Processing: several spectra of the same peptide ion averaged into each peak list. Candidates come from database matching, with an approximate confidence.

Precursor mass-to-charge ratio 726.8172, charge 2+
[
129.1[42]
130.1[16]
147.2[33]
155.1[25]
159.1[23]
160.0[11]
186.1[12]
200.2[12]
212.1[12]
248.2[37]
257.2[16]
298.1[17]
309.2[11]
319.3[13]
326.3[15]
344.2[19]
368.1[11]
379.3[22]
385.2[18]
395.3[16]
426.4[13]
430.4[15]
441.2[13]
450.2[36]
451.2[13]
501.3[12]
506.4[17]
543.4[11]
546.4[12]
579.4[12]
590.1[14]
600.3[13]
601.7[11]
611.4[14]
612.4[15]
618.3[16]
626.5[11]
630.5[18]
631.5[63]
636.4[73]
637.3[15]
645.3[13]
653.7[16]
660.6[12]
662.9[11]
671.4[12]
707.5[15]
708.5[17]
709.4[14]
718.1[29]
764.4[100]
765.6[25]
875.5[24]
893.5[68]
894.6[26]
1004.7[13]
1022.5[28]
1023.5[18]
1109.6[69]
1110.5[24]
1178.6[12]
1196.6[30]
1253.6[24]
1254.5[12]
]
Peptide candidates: {"AGAGSSEEGAGEAMTK": "99%"}
Modified residues: none
Calculated mass: 1451.6198 Da
Cleavages seen: 14 of 15
Residues the ladder does not order: A1-G2
Identified fragments:
[
129.1[42] "b(2)"
130.1[16] "n/a"
147.2[33] "y(1)"
155.1[25] "n/a"
159.1[23] "n/a"
160.0[11] "n/a"
186.1[12] "n/a"
200.2[12] "b(3)"
212.1[12] "n/a"
248.2[37] "y(2)"
257.2[16] "b(4)"
298.1[17] "n/a"
309.2[11] "n/a"
319.3[13] "n/a"
326.3[15] "n/a"
344.2[19] "b(5)"
368.1[11] "n/a"
379.3[22] "y(3)"
385.2[18] "n/a"
395.3[16] "n/a"
426.4[13] "n/a"
430.4[15] "n/a"
441.2[13] "n/a"
450.2[36] "y(4)"
451.2[13] "y(4) isotope"
501.3[12] "n/a"
506.4[17] "n/a"
543.4[11] "n/a"
546.4[12] "n/a"
579.4[12] "y(5)"
590.1[14] "n/a"
600.3[13] "n/a"
601.7[11] "n/a"
611.4[14] "n/a"
612.4[15] "n/a"
618.3[16] "y(6)-H2O or y(13)-H2O++"
626.5[11] "n/a"
630.5[18] "n/a"
631.5[63] "n/a"
636.4[73] "y(6)"
637.3[15] "y(6) isotope"
645.3[13] "n/a"
653.7[16] "n/a"
660.6[12] "n/a"
662.9[11] "y(14)++"
671.4[12] "b(8)-H2O"
707.5[15] "y(7)"
708.5[17] "n/a"
709.4[14] "n/a"
718.1[29] "precursor-H2O++"
764.4[100] "y(8)"
765.6[25] "y(8) isotope"
875.5[24] "y(9)-H2O"
893.5[68] "y(9)"
894.6[26] "y(9) isotope"
1004.7[13] "n/a"
1022.5[28] "y(10)"
1023.5[18] "y(10) isotope"
1109.6[69] "y(11)"
1110.5[24] "y(11) isotope"
1178.6[12] "y(12)-H2O"
1196.6[30] "y(12)"
1253.6[24] "y(13)"
1254.5[12] "y(13) isotope"
]

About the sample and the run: The biological material was derived from Zea mays. The experiment used HCD for fragmentation. Expect fragment mass errors of up to 0.5 m/z.